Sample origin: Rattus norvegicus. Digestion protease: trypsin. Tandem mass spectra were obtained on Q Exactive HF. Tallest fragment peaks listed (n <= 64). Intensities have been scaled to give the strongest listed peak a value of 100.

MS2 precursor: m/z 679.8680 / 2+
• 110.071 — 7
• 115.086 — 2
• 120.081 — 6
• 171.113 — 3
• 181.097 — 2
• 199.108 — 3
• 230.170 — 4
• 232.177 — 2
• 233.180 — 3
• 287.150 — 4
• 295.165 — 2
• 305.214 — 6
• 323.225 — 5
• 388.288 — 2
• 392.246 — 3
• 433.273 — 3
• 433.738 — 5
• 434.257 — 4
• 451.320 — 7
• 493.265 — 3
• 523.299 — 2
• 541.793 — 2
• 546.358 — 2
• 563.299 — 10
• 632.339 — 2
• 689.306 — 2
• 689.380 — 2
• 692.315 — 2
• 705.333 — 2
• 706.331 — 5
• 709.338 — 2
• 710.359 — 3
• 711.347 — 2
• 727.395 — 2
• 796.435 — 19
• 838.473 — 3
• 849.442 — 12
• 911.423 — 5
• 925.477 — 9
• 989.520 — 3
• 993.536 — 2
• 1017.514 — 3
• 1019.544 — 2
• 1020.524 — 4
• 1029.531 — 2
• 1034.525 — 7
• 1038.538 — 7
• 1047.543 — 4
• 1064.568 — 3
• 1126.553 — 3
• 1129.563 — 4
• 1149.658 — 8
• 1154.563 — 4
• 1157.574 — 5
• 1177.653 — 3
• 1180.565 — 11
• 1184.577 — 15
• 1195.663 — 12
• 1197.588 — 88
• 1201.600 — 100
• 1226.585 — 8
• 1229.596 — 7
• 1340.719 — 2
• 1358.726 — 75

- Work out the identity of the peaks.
  120.081 immonium F
295.165 y2
305.214 whole tag
433.738 b4 2+
434.257 b1
493.265 y4
563.299 b2
632.339 y5-NH3
796.435 y6
849.442 b4-NH3
925.477 y7
1047.543 b6-NH3
1064.568 b6
1149.658 a7
1177.653 b7
1358.726 p

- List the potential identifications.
  [TMTpro]-EEFRPTIY
Probability correct: 0.99

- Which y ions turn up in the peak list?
  y2, y4, y6 and y7.

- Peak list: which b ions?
  b1, b2, b4, b6 and b7.

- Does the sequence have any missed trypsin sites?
  There are none.